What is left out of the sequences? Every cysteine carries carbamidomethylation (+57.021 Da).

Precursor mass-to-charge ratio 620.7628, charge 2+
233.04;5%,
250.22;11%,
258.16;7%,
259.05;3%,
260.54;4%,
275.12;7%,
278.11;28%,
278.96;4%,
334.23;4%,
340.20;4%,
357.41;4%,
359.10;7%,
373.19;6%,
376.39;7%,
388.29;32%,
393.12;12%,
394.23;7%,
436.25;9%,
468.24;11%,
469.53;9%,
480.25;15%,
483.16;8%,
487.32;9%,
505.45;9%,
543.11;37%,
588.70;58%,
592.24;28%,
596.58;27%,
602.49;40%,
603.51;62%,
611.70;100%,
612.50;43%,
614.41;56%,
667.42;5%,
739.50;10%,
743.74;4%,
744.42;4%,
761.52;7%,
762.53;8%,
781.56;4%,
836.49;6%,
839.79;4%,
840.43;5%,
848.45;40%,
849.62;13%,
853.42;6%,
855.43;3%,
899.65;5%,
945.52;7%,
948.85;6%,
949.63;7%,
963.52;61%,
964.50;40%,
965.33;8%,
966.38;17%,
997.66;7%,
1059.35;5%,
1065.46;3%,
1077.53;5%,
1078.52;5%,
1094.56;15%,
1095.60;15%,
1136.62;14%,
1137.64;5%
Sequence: NM[Dioxidation]DSM[Oxidation]PELQK
P(correct): 90%
Other candidates: none
Modifications: dioxidation on M2 and oxidation on M5 | Elemental formula: C48H81N13O21S2 | Calculated monoisotopic mass: 1239.5111 Da | Precursor error: -0.1 ppm | Backbone bonds with an ion: 7 of 9 | Taxon: Homo sapiens
Labelled peaks: a(2) at 250.22 | y(2)-NH3 at 258.16 | y(2) at 275.12 | b(2) at 278.11 | y(3) at 388.29 | b(3) at 393.12 | b(4) at 480.25 | precursor-H2O++ at 611.70 | y(5) at 614.41 | y(6)-NH3 at 744.42 | y(6) at 761.52 | y(7) at 848.45 | y(7) M+1 at 849.62 | b(7) at 853.42 | y(8)-H2O at 945.52 | y(8) at 963.52 | y(8) M+1 at 964.50 | b(8) at 966.38 | b(9)-NH3 at 1077.53 | b(9) at 1094.56

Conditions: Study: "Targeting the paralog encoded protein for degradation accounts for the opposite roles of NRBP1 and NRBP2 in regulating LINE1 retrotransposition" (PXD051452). The sample originates from Homo sapiens. Sample conditions: strain: MCF-7; material: cells; extract: immunoprecipitate, in-gel trypsin digest. Protein cleavage by trypsin. Fragment m/z values are accurate only to about 0.5.